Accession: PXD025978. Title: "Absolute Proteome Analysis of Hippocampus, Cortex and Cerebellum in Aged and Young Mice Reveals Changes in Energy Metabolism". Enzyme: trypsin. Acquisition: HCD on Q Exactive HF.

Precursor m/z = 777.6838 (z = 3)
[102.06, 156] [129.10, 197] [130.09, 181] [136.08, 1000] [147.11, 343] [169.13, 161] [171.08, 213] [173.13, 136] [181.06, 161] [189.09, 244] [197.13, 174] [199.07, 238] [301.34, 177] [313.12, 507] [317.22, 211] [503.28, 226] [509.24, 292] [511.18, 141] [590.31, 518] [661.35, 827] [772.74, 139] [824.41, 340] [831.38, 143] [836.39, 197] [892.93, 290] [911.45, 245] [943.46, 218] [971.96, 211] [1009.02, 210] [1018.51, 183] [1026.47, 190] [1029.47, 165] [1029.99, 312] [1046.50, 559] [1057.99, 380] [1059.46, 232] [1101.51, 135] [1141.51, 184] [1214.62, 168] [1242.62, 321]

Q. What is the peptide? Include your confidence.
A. {"ESGN(+0.98)GTLSRACLDDSYASGEGLK": "99%"}

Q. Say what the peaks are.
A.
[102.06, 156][a_1] [129.10, 197][y_1-H2O] [130.09, 181][y_1-NH3] [136.08, 1000][immonium Y] [147.11, 343][y_1] [169.13, 161][none] [171.08, 213][none] [173.13, 136][none] [181.06, 161][none] [189.09, 244][a_2] [197.13, 174][none] [199.07, 238][b_2-H2O] [301.34, 177][none] [313.12, 507][none] [317.22, 211][y_3] [503.28, 226][y_5] [509.24, 292][none] [511.18, 141][none] [590.31, 518][y_6] [661.35, 827][y_7] [772.74, 139][none] [824.41, 340][y_8] [831.38, 143][none] [836.39, 197][y_16 2+] [892.93, 290][y_17 2+] [911.45, 245][y_9] [943.46, 218][y_18 2+] [971.96, 211][y_19 2+] [1009.02, 210][none] [1018.51, 183][none] [1026.47, 190][y_10] [1029.47, 165][y_20 2+] [1029.99, 312][none] [1046.50, 559][none] [1057.99, 380][y_21 2+] [1059.46, 232][b_11-H2O] [1101.51, 135][y_22 2+] [1141.51, 184][y_11] [1214.62, 168][none] [1242.62, 321][none]

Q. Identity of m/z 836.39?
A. Ion: y_16 2+. m/z: 836.39. Corresponds to the last 16 residues (SRACLDDSYASGEGLK), charge 2+.

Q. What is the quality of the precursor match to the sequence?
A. Calculation gives m/z 777.6850, hence an error of -1.6 ppm.

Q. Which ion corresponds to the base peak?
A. m/z: 136.08 | Ion: immonium Y | Description: the immonium ion of tyrosine